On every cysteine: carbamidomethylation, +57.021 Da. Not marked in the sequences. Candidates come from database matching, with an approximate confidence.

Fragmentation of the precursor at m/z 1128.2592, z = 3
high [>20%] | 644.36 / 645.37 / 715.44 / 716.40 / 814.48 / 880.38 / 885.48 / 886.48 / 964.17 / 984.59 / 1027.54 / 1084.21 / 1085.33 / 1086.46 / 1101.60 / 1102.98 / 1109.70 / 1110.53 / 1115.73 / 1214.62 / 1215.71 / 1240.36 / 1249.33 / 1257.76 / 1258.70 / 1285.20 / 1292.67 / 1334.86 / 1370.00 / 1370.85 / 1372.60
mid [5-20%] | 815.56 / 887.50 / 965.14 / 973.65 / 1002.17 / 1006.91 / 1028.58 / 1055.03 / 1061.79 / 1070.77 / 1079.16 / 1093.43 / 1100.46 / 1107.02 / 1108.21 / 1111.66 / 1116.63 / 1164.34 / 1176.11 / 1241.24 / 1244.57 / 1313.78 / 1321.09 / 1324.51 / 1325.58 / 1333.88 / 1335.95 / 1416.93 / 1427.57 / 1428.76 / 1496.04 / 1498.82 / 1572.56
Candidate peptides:
1) LKPPFPADVGVFGCPTTVANVETVAVAPVICR picked at isotope +1	likely
2) LKPPFPADVGVFGCPTTVAN(deam)VETVAVAPVICR	unlikely
Either deamidation, or the instrument picked a heavier isotope.
Measured neutral mass: 3381.756 Da (M+1 peak)
Peak identities for the leading candidate:
m/z 644.36: y_5
m/z 715.44: y_6 +A
m/z 814.48: y_7 +V
m/z 885.48: y_8 +A
m/z 984.59: y_9 +V
m/z 1214.62: y_11 +ET
m/z 1313.78: y_12 +V
m/z 1498.82: y_14 +AN
m/z 1258.70: y_24^2
m/z 1249.33: b_24^2
m/z 1370.00: b_27^2 +AVA
m/z 1240.36: b_24-H2O^2
m/z 645.37: y_5 iso1
m/z 716.40: y_6 iso1
m/z 815.56: y_7 iso1
m/z 886.48: y_8 iso1
m/z 1215.71: y_11 iso1

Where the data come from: The analysed material came from Magallana gigas. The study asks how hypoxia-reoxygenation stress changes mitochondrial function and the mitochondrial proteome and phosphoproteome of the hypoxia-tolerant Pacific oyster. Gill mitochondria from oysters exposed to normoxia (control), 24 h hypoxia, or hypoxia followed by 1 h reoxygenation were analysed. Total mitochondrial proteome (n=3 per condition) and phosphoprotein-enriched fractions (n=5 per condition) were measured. Experimental condition: material: gill mitochondria; extract: phosphoprotein-enriched mitochondrial proteins. The protein sample was treated with trypsin for digestion. The fragment scans are low resolution (about ±0.5 m/z).